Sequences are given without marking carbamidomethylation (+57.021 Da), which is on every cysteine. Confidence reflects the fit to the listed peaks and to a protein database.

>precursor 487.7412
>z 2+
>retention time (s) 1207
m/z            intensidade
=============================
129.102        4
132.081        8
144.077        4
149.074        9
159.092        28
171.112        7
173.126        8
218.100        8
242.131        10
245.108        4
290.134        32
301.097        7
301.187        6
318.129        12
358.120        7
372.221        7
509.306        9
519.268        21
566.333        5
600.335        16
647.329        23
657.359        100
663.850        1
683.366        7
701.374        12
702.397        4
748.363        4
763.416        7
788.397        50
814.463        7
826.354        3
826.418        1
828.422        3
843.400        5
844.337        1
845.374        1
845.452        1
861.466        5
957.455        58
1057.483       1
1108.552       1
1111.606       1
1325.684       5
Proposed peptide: WMGLDAGPK
Certainty: 0.99
Mods: none; Molecular formula: C44H67N11O12S; Calculated mass: 973.4691 Da; Matched intensity: 51%; Bonds covered: 5 of 8; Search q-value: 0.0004; Observed mass: 973.468 Da; Order taken from the database: L4-D5, G7-K9
Peak annotations: y1-H2O+ at 129.102 | immonium W at 159.092 | int(GL) at 171.112 | a2+ at 290.134 | y3+ at 301.187 | b2+ at 318.129 | y4+ at 372.221 | y6+ at 600.335 | y7+ at 657.359 | y8+ at 788.397

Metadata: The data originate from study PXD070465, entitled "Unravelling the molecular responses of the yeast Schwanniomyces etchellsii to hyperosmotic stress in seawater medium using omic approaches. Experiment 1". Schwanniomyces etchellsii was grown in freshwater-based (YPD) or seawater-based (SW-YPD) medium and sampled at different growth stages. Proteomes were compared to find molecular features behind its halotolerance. Conditions of this sample: organism: Schwanniomyces etchellsii; strain: CECT 11406; material: yeast cells. Enzyme used for proteolysis: trypsin. Spectrometer: TripleTOF 6600+.